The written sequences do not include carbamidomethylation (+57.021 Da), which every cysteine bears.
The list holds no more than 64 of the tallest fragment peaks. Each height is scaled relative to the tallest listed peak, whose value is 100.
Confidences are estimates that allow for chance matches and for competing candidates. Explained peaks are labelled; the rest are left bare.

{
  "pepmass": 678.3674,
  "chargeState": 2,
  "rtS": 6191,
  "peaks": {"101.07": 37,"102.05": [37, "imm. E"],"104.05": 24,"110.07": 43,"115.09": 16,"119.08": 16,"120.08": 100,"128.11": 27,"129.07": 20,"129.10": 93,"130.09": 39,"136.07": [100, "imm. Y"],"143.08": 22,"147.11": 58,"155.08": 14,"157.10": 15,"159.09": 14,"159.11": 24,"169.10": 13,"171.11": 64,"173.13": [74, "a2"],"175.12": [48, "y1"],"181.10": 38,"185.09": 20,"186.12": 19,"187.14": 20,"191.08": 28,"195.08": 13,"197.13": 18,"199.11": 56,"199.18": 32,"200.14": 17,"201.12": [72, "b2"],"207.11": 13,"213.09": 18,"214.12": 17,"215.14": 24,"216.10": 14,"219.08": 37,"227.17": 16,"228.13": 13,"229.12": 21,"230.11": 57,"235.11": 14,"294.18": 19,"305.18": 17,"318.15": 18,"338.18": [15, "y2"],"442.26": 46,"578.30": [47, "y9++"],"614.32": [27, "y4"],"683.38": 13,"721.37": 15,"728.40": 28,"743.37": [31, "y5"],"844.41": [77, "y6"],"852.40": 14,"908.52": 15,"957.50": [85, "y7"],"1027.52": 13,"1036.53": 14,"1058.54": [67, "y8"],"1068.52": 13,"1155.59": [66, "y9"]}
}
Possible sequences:
1. VTPTLTEYLYR, probable, 90%
Chemical formula: C63H98N14O19; Mass error: +5.1 ppm; Explained intensity: 35%; Cleavages seen: 8 of 10; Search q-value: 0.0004; Species: Sparus aurata

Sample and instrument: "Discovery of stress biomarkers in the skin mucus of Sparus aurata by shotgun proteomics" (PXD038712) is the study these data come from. Sample species: Sparus aurata. The sample: material: skin mucus; treatment: hypoxia. Proteins were cut into peptides with trypsin. Instrument for these spectra: Q Exactive.